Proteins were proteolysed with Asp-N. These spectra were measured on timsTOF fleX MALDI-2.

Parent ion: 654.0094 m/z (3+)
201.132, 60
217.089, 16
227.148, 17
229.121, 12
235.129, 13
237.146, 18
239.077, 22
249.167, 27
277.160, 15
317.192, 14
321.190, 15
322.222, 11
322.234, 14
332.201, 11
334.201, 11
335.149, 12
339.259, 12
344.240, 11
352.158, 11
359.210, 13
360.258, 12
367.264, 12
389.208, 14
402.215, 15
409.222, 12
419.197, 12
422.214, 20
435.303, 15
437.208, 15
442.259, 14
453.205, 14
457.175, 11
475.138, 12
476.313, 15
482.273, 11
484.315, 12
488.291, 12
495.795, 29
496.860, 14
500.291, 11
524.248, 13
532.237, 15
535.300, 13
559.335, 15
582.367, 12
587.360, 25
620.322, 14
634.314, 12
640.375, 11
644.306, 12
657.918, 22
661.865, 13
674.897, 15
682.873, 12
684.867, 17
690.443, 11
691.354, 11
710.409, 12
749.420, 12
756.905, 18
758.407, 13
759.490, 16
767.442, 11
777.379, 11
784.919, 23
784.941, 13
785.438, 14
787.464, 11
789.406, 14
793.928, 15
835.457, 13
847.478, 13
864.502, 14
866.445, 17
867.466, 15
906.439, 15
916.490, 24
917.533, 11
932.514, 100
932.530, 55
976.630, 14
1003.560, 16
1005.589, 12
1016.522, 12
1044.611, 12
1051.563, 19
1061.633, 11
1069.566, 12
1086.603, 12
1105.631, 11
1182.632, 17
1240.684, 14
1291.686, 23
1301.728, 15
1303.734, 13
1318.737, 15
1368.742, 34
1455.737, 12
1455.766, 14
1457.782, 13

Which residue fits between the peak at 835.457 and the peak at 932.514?
The residue mass of proline (P) is 97.053, which matches the gap of 97.057.

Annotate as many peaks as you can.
[(453.205, "y4"), (835.457, "y7"), (932.514, "y8"), (1069.566, "y9"), (535.300, "y9++"), (1368.742, "y12"), (684.867, "y12++"), (1455.766, "y13"), (784.919, "y14++"), (866.445, "y15++"), (229.121, "b2"), (1051.563, "y9-H2O")]

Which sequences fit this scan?
  DLYISEGLHPRIITEGF (prob. 0.99)